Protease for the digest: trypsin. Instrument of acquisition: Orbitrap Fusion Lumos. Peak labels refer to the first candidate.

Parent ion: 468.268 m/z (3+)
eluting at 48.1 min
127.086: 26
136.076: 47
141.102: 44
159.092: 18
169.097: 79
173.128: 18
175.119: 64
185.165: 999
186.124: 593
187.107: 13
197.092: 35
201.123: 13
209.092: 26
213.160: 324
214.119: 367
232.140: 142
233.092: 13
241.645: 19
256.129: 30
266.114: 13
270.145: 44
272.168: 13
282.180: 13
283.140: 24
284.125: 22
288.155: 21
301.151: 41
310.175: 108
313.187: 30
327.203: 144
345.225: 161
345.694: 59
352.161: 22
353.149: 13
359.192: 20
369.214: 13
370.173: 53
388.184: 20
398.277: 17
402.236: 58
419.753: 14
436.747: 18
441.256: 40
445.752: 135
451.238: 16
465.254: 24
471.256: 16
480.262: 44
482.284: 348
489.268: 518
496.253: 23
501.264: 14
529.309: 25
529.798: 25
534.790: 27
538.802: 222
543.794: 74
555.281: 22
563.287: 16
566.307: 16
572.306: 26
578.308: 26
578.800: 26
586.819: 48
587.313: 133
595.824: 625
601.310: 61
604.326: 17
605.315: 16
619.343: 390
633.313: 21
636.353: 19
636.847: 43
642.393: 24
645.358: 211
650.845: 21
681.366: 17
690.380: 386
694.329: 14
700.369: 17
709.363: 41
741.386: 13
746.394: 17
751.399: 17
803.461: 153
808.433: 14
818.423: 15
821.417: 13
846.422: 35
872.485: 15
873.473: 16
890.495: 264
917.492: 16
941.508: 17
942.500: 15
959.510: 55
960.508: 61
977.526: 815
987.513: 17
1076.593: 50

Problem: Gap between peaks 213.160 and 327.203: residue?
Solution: Gap of 114.043 observed, consistent with residue mass 114.043 for asparagine (N).

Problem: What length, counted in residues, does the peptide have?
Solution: A total of 13 residues.

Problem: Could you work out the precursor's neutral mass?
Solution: Neutral mass = 3 × (m/z − 1.00728) = 1401.782 Da.

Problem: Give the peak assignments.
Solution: [(175.119, "y1 +R"), (232.140, "y2 +G"), (345.225, "y3 +L"), (482.284, "y4 +H"), (241.645, "y4^2"), (619.343, "y5 +H"), (310.175, "y5^2"), (690.380, "y6 +A"), (345.694, "y6^2"), (803.461, "y7 +L"), (402.236, "y7^2"), (890.495, "y8 +S"), (445.752, "y8^2"), (977.526, "y9 +S"), (489.268, "y9^2"), (1076.593, "y10 +V"), (538.802, "y10^2"), (595.824, "y11^2 +N"), (645.358, "y12^2 +V"), (213.160, "b2 +IV"), (327.203, "b3 +N"), (465.254, "y4-NH3"), (872.485, "y8-H2O"), (873.473, "y8-NH3"), (436.747, "y8-H2O^2"), (959.510, "y9-H2O"), (960.508, "y9-NH3"), (480.262, "y9-H2O^2"), (586.819, "y11-H2O^2"), (587.313, "y11-NH3^2"), (636.353, "y12-H2O^2"), (636.847, "y12-NH3^2"), (185.165, "a2"), (169.097, "internal VS-H2O"), (173.128, "internal SL-CO"), (186.124, "internal VN-CO"), (187.107, "internal VS"), (201.123, "internal SL"), (214.119, "internal VN"), (270.145, "internal SSL-H2O"), (283.140, "internal NVS-H2O"), (288.155, "internal SSL"), (301.151, "internal NVS"), (313.187, "internal VNV"), (359.192, "internal SSLA"), (388.184, "internal NVSS")]

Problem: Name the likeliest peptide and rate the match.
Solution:
1. IVNVSSLAHHLGR (0.99)

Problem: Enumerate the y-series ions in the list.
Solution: y1, y2, y3, y4, y5, y6, y7, y8, y9, y10, y11 and y12.

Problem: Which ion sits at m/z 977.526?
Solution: What appears at m/z 977.526 is y9, namely the last 9 residues (SSLAHHLGR), charge 1+.

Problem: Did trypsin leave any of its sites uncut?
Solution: None were missed.